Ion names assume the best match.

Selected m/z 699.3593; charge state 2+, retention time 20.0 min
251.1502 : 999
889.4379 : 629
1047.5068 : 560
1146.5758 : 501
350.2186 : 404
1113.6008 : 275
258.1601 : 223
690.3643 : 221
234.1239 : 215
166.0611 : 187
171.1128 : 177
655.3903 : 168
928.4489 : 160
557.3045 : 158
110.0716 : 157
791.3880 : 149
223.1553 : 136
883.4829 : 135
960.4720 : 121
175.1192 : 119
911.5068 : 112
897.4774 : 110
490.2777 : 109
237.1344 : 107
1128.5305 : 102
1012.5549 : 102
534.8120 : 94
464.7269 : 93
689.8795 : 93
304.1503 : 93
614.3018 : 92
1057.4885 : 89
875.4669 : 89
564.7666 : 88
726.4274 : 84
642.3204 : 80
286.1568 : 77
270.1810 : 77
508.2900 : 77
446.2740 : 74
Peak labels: y1 at 175.12, y4 at 446.27, y7 at 791.39, y8 at 928.45, y8(2+) at 464.73, y9 at 1057.49, y10 at 1128.53, y10(2+) at 564.77, y11(2+) at 614.30, b2 at 171.11, b3 at 270.18, b7-H2O at 690.36, imm. H at 110.07
Call: VAVAEHTEDSIAR
Est. probability: 0.90
Formula: C58H96N18O22
Error: +6.7 ppm
Bonds covered: 7 of 12
Protein's organism: Frankia alni
Order not fixed by the main ion series: V1-A2, T7-D9, S10-A12
Probably mixed in: LHVSAPAASESTAR, 2+, precursor 698.86. Ions: b2 at 251.15, b3 at 350.22, b5 at 508.29, y9 at 889.44, y10 at 960.47, y11 at 1047.51, y12 at 1146.58

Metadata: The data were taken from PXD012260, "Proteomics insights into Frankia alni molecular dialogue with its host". Organism: Frankia alni ACN14a. Recorded for this sample: strain: ACN14a. The proteins had been digested by trypsin. Instrument = Q Exactive.